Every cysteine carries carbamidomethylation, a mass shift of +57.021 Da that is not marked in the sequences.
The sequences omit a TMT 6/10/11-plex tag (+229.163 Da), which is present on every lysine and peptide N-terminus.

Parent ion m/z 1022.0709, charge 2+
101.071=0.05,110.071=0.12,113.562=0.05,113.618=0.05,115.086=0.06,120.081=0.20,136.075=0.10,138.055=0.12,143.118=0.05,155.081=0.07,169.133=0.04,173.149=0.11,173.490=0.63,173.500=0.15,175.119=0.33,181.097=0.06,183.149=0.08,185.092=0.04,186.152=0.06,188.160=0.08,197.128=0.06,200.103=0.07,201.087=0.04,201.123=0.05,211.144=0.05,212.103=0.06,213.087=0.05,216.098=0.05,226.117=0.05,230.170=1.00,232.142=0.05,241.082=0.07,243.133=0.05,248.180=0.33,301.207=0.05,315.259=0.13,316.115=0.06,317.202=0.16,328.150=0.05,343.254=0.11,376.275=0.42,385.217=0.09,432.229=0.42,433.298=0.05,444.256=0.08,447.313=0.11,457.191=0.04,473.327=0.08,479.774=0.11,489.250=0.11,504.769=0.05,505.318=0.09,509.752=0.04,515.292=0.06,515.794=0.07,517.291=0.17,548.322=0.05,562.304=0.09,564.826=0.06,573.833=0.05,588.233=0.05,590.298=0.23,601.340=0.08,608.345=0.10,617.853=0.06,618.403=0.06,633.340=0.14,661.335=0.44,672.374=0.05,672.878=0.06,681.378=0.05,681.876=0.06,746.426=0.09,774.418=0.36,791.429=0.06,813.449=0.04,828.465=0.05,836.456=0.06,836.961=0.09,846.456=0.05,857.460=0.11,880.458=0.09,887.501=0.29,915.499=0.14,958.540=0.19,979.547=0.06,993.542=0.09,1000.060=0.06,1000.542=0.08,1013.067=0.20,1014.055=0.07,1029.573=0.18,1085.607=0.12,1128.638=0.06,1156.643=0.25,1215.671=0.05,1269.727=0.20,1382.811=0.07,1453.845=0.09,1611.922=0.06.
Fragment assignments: 175.119 is y1 +R, 601.340 is y5, 828.465 is y7 +NI, 915.499 is y8 +S, 1085.607 is y10 +AV, 1156.643 is y11 +A, 1269.727 is y12 +L, 1382.811 is y13 +I, 1453.845 is y14 +A, 1611.922 is y16 +GT, 317.202 is b1 +S, 432.229 is b2 +D, 489.250 is b3 +G, 590.298 is b4 +T, 661.335 is b5 +A, 774.418 is b6 +I, 887.501 is b7 +L, 958.540 is b8 +A, 1029.573 is b9 +A, 1128.638 is b10 +V, 1215.671 is b11 +S, 385.217 is y3-NH3, 562.304 is a4, 633.340 is a5, 746.426 is a6, 1013.067 is precursor-H2O 2+, 101.071 is imm Q, 230.170 is tag ion
Possible sequences:
1. SDGTAILAAVSNIAQNIR (near certain, 99%)
Monoisotopic mass: 2042.1323 Da
Share of listed intensity explained: 47%
Bond coverage: 13 of 17
Observed mass: 2042.127 Da

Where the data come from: The sample comes from Sus scrofa domesticus. The sample: strain: Large White; material: myocardial tissue. Digestion protease: trypsin. Mass spectrometer: Orbitrap Fusion. Fragmentation method: HCD.